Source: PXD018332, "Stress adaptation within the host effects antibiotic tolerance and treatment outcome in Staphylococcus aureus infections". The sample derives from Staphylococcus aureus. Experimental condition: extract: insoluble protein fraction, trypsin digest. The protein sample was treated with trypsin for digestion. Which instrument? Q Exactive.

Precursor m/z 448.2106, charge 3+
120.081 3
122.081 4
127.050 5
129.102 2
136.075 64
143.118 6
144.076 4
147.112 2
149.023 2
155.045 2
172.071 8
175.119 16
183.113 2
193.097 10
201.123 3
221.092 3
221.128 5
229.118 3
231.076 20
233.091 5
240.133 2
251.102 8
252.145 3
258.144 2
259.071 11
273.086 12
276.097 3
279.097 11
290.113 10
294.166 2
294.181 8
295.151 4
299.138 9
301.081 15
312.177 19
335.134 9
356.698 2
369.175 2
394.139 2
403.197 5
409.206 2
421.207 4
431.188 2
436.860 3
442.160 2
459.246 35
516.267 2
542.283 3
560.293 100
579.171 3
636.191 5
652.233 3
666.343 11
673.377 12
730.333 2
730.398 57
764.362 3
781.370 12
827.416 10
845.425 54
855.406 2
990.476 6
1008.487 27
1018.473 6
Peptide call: NGYYDGITFHR (very high)
Mods: none; Elemental formula: C61H83N17O18; Calculated mass: 1341.6102 Da; Matched intensity: 70%; Backbone bonds with an ion: 9 of 10; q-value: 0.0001; From protein: Putative peptidyl-prolyl cis-trans isomerase (SAV0954, Q99VD4); Order not fixed by the main ion series: N1-G2
Peaks accounted for: 175.119 (y1), 312.177 (y2), 459.246 (y3), 560.293 (y4), 673.377 (y5), 730.398 (y6), 845.425 (y7), 1008.487 (y8), 172.071 (b2), 335.134 (b3), 294.166 (y2-H2O), 295.151 (y2-NH3), 542.283 (y4-H2O), 356.698 (y6-H2O++), 827.416 (y7-H2O), 990.476 (y8-H2O), 155.045 (b2-NH3), 652.233 (b6-H2O), 144.076 (a2), 193.097 (int(GY-CO)), 221.092 (int(GY)), 251.102 (int(YD-CO)), 279.097 (int(YD)), 442.160 (int(YYD)), 120.081 (immonium F), 136.075 (immonium Y)